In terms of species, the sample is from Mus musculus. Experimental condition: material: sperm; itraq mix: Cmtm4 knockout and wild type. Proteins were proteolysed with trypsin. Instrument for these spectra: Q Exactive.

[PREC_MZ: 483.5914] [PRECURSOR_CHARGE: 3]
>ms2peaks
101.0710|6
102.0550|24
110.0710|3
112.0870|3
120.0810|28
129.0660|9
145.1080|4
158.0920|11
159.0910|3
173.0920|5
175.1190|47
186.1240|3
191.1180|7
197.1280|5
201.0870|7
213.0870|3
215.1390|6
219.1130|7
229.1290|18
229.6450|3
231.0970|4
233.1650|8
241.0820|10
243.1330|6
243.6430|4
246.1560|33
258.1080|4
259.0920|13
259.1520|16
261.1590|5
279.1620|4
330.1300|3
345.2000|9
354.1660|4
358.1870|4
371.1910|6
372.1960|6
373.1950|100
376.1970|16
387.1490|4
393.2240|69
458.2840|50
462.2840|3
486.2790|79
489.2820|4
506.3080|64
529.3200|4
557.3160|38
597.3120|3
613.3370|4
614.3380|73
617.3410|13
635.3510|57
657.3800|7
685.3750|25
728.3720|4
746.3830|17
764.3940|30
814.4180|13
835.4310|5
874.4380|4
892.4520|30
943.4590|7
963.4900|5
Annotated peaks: 175.12 is y(1)+ +R | 246.16 is y(2)+ +A | 393.22 is y(3)+ +F | 506.31 is y(4)+ +L | 635.35 is y(5)+ +E | 764.39 is y(6)+ +E | 835.43 is y(7)+ +A | 892.45 is y(8)+ +G | 963.49 is y(9)+ +A | 259.15 is b(1)+ +(itraq4)-N | 373.20 is b(2)+ +N | 486.28 is b(3)+ +L | 557.32 is b(4)+ +A | 614.34 is b(5)+ +G | 685.38 is b(6)+ +A | 814.42 is b(7)+ +E | 943.46 is b(8)+ +E | 158.09 is y(1)-NH3+ | 229.13 is y(2)-NH3+ | 376.20 is y(3)-NH3+ | 489.28 is y(4)-NH3+ | 617.34 is y(5)-H2O+ | 746.38 is y(6)-H2O+ | 874.44 is y(8)-H2O+ | 597.31 is b(5)-NH3+ | 345.20 is a(2)+ | 458.28 is a(3)+ | 529.32 is a(4)+ | 657.38 is a(6)+ | 101.07 is internal AG-CO | 129.07 is internal AG | 173.09 is internal AE-CO | 191.12 is internal FA-CO | 201.09 is internal AE | 215.14 is internal EL-CO | 219.11 is internal FA | 231.10 is internal EE-CO | 233.17 is internal LF-CO | 241.08 is internal EE-H2O | 243.13 is internal EL | 258.11 is internal GAE | 259.09 is internal EE | 261.16 is internal LF | 330.13 is internal AEE | 387.15 is internal GAEE | 102.06 is immonium E | 112.09 is immonium R-NH3 | 120.08 is immonium F | 145.11 is tag ion
Best hit: (itraq4)-NNLAGAEELFAR (high, 99%)
Mods: an iTRAQ 4-plex tag on the N-terminus
Chemical formula: C60[13C]3H101N18[15N]O20
Theoretical neutral mass: 1447.7541 Da
Matched intensity: 94%
Backbone bonds with an ion: 11 of 11
Measured neutral mass: 1447.752 Da
Residues whose order the peaks leave open: none